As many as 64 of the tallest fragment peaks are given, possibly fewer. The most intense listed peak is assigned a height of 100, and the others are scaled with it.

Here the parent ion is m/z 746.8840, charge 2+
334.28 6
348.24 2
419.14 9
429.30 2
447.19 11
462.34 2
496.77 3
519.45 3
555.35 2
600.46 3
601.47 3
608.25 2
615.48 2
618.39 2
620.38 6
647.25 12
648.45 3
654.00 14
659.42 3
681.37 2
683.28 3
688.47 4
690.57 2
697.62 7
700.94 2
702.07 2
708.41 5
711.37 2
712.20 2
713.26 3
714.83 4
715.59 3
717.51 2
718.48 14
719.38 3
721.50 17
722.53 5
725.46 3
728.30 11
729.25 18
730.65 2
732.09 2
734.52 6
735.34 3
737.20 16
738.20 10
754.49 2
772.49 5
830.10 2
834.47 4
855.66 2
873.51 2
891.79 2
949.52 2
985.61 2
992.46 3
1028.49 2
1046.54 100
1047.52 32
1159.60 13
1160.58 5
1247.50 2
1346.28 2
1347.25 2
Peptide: VSM(ox)LPDITTGSEVK
Conf.: 99%
Alternatives: none
Modified residues: oxidation on M3; Chemical formula: C63H109N15O24S; Calculated mass: 1491.7491 Da; Cleavages seen: 10 of 13; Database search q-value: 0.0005; Measured neutral mass: 1491.753 Da; Residues the ladder does not order: P5-D6, S11-E12, V13-K14
What each peak is: 1046.54 (y10); 1047.52 (y10 isotope); 721.50 (y7); 654.00 (y12^2); 1159.60 (y11); 447.19 (b4); 419.14 (a4); 697.62 (y13^2); 334.28 (b3); 620.38 (y6); 722.53 (y7 isotope); 1160.58 (y11 isotope); 772.49 (b7); 834.47 (y8); 659.42 (b6); 519.45 (y5); 873.51 (b8); 429.30 (b4-18); 1028.49 (y10-18); 1247.50 (b12); 754.49 (b7-18); 462.34 (y4)

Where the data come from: Organism: Magallana gigas. Recorded for this sample: material: gill mitochondria. The protease used was trypsin. Fragmentation mode: CID. Fragments were measured at unit resolution, so match them within 0.5 m/z.